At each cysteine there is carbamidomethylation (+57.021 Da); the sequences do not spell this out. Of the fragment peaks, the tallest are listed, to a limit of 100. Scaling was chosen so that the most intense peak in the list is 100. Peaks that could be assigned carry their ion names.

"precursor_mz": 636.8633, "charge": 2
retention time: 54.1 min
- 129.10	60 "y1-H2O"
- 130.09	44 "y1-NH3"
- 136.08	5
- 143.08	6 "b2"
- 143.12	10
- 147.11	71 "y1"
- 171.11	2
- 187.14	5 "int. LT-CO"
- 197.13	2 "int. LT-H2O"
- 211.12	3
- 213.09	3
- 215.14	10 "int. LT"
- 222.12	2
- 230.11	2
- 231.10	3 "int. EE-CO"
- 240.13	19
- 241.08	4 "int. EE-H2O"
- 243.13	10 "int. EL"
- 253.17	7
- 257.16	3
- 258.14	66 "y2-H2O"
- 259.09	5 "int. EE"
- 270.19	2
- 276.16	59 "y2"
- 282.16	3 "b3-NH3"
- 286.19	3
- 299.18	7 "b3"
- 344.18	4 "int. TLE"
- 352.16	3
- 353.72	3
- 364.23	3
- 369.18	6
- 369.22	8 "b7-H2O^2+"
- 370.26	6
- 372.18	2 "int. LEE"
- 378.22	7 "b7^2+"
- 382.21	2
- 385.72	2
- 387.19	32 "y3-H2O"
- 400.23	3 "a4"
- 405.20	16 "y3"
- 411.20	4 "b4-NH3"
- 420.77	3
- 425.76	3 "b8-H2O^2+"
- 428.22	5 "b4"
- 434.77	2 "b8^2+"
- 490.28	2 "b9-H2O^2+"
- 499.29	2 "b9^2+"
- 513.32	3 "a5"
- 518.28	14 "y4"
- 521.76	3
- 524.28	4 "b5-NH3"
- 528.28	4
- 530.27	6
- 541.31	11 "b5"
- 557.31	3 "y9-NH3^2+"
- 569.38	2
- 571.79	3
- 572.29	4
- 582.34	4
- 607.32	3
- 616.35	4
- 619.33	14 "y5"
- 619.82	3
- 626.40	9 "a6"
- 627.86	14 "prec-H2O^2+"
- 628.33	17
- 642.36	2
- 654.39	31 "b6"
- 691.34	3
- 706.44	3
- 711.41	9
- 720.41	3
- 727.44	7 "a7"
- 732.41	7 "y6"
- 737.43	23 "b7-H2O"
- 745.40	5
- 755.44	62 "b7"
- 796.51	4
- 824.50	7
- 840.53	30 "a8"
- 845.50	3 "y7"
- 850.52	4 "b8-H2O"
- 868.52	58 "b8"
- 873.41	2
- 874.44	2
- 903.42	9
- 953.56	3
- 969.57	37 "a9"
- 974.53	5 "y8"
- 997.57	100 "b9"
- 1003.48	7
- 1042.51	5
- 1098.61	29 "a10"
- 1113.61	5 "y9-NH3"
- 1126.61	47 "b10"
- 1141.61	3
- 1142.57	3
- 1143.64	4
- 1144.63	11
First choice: AARELLTLEEK [0.99]
Modified residues: none
Molecular formula: C55H97N15O19
Monoisotopic mass: 1271.7085 Da
Share of listed intensity explained: 81%
Bonds covered: 9 of 10
Protein match: Small ribosomal subunit protein uS4 (LOC113502023, A0A7E5WFJ6)
Location: 57-67
Residues the ladder does not order: none

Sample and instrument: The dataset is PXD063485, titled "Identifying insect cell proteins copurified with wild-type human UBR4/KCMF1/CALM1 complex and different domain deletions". The sample is from Trichoplusia ni. The digesting enzyme was trypsin. Which instrument and fragmentation? Orbitrap Exploris 480 and HCD.